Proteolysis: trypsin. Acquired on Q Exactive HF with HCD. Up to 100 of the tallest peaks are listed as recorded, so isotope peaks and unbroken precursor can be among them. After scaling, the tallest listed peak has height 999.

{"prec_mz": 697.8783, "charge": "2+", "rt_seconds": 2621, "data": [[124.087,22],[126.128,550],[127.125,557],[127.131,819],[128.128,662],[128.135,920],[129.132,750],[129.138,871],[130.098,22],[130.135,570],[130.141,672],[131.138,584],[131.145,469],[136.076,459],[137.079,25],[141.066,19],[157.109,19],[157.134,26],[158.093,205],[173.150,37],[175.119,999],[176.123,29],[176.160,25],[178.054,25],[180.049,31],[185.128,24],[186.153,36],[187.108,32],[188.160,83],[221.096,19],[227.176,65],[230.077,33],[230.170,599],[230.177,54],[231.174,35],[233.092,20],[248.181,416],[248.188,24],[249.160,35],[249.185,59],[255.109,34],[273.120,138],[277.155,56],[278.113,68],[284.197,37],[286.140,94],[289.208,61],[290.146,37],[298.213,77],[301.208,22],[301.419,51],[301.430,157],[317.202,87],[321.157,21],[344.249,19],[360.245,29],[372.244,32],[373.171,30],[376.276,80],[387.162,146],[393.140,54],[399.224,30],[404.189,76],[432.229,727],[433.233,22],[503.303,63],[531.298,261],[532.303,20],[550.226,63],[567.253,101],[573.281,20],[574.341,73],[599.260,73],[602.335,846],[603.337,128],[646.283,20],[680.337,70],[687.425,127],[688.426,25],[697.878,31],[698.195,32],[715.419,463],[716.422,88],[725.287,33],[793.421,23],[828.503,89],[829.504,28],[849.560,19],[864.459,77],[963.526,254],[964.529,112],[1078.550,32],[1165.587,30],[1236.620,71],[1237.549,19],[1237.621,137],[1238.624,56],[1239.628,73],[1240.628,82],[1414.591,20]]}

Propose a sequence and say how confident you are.
1) (tmt)-SDVAILYNDR, 0.99

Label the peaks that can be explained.
175.119 [y1]; 290.146 [y2]; 404.189 [y3]; 567.253 [y4]; 680.337 [y5]; 793.421 [y6]; 864.459 [y7]; 963.526 [y8]; 1078.550 [y9]; 317.202 [b1]; 432.229 [b2]; 531.298 [b3]; 602.335 [b4]; 715.419 [b5]; 828.503 [b6]; 157.109 [y1-H2O]; 158.093 [y1-NH3]; 273.120 [y2-NH3]; 387.162 [y3-NH3]; 550.226 [y4-NH3]; 289.208 [a1]; 503.303 [a3]; 574.341 [a4]; 687.425 [a5]; 697.878 [prec²⁺]; 157.134 [internal AI-CO]; 185.128 [internal AI]; 227.176 [internal IL]; 230.077 [internal ND]; 249.160 [internal LY-CO]; 277.155 [internal LY]; 278.113 [internal YN]; 284.197 [internal VAI]; 286.140 [internal DVA]; 298.213 [internal AIL]; 393.140 [internal YND]; 399.224 [internal DVAI]; 136.076 [imm. Y]; 230.170 [intact tag]; 126.128 [reporter ion]; 127.125 [reporter ion]; 127.131 [reporter ion]; 128.128 [reporter ion]; 128.135 [reporter ion]; 129.132 [reporter ion]; 129.138 [reporter ion]; 130.135 [reporter ion]; 130.141 [reporter ion]; 131.138 [reporter ion]; 131.145 [reporter ion]; 137.079 [imm. Y+i]; 176.123 [y1+i]; 231.174 [intact tag+i]; 433.233 [b2+i]; 532.303 [b3+i]; 603.337 [b4+i]; 688.426 [a5+i]; 716.422 [b5+i]; 829.504 [b6+i]; 964.529 [y8+i]

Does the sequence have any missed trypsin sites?
Missed cleavages: none.

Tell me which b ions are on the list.
b1, b2, b3, b4, b5 and b6.